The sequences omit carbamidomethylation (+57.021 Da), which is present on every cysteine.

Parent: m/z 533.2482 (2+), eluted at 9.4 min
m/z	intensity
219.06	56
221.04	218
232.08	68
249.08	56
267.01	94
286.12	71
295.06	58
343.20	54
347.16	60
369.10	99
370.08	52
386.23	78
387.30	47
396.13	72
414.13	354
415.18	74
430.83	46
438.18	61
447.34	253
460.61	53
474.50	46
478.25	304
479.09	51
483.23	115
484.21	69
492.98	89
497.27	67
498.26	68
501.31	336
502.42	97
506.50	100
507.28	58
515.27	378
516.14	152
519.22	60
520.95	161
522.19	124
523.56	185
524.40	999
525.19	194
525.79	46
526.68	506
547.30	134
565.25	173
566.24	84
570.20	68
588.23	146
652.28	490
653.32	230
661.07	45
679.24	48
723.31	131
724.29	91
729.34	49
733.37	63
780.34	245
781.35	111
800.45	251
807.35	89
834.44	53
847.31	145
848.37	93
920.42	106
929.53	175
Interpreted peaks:
286.12 b3
343.20 b4
386.23 a5
396.13 b5-H2O
414.13 b5
415.18 b5 M+1
447.34 y9++
478.25 y4
479.09 y4 M+1
483.23 b6-H2O
501.31 b6
502.42 b6 M+1
524.40 parent-H2O++
565.25 y5
566.24 y5 M+1
570.20 b7-H2O
588.23 b7
652.28 y6
653.32 y6 M+1
723.31 y7
780.34 y8
781.35 y8 M+1
Candidate peptides:
* GDLGASSPSM(+15.99)K (confidence 99%)
Modified residues: oxidation on M10
Formula: C42H72N12O18S
Calculated monoisotopic mass: 1064.4808 Da
Precursor mass error: +1.0 ppm
Bond coverage: 6 of 10
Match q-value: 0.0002
Order not fixed by the main ion series: G1-D2, P8-K11

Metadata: This one is from Mus musculus. Recorded for this sample: material: aortic arch; genotype: Ldlr knockout; medium: high-fat diet; time: 15 weeks of treatment; treatment: control antisense oligonucleotide (ASO-CT). Digestion of the proteins employed trypsin. The instrument was Orbitrap Fusion Lumos, and the fragmentation method was CID. Fragment masses are of low resolution, good to about 0.5 m/z.